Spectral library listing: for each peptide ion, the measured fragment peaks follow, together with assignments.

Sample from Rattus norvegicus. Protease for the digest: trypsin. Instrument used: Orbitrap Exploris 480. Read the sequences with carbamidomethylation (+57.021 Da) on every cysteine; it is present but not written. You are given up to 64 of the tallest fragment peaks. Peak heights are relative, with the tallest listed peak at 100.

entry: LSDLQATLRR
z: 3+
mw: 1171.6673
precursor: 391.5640
mz: [1059.591,972.558,929.412,857.531,817.394,781.394,753.346,744.448,727.421,696.325,680.336,656.293,634.323,599.360,599.271,565.273,559.241,559.239,551.293,535.251,528.325,501.293,487.284,482.236,450.246,422.180,375.199,326.148,319.172,307.143,302.113,274.119,258.145,251.613,246.127,226.328,226.118,219.149,217.082,215.139,205.097,201.123,189.105,189.087,187.087,183.150,177.102,175.119,173.128,165.103,157.134,155.082,154.050,149.023,147.113,146.063,143.045,136.076,133.043,132.081,130.065,129.102,126.055,120.081]
intensity: [53,16,3,24,16,10,42,5,5,17,13,41,4,10,9,14,9,7,9,8,3,3,7,80,7,5,9,5,21,10,8,42,5,3,13,19,3,11,3,6,6,9,9,10,9,3,40,33,9,3,5,3,3,11,15,6,16,20,8,11,6,34,5,100]
ann: ["y_9","y_8",null,"y_7",null,null,null,"y_6","y_6-NH3",null,null,null,null,"y_5-NH3",null,null,null,null,null,null,"y_4-NH3",null,null,null,null,null,null,null,null,null,null,null,null,null,null,null,null,null,null,null,null,"b_2",null,null,null,null,null,"y_1","a_2",null,null,null,null,null,null,null,null,null,null,null,null,null,null,null]
Chance of being right: 99%